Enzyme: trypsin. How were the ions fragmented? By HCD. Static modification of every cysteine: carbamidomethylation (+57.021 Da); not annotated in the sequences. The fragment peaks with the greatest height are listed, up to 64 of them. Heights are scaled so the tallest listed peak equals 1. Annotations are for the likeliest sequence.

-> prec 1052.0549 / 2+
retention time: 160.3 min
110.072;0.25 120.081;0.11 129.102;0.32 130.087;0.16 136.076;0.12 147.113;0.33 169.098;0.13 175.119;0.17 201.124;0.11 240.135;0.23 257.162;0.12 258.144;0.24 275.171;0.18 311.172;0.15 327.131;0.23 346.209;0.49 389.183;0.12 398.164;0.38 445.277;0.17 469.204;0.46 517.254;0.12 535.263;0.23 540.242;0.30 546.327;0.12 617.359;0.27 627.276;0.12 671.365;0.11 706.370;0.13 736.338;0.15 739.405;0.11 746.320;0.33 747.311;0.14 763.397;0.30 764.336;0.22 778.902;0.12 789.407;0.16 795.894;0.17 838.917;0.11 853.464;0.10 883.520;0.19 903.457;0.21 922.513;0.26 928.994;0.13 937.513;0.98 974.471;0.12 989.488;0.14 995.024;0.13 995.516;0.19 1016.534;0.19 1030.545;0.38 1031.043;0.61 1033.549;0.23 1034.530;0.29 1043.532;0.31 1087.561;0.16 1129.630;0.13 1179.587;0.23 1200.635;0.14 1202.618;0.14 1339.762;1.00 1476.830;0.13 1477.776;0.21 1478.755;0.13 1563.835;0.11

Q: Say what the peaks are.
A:
1339.76  y13
937.51  y19++
346.21  y3
469.20  b5
398.16  b4
746.32  b8-H2O
147.11  y1
129.10  y1-H2O
1043.53  precursor-NH3++
540.24  b6
617.36  y6
110.07  immonium H
258.14  y2-NH3
535.26  internal PAAASH
327.13  b3
240.14  internal PAA
764.34  b8
903.46  y9
1016.53  y10
275.17  y2
445.28  y4
130.09  y1-NH3
1087.56  b11
789.41  y8
311.17  internal PAAA
736.34  a8
1200.64  b12
1476.83  y14
928.99  y19-NH3++
1129.63  y11
169.10  internal PA
995.02  y20++
627.28  b7
974.47  b10
257.16  y2-H2O
546.33  y5
1563.84  y15
201.12  internal TV
853.46  y17++

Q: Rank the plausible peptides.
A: (+43.01)-ADPAAASHPLLLNGDATVAQK (confidence 0.90)

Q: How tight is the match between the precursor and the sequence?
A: The computed m/z is 1052.0451; the error is therefore +9.3 ppm.

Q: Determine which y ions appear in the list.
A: y1, y2, y3, y4, y5, y6, y8, y9, y10, y11, y13, y14, y15, y17, y19 and y20.

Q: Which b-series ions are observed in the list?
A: b3, b4, b5, b6, b7, b8, b10, b11 and b12.

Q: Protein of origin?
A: Interferon-induced GTP-binding protein Mx1 (MX1, P20591), residues 11 to 31.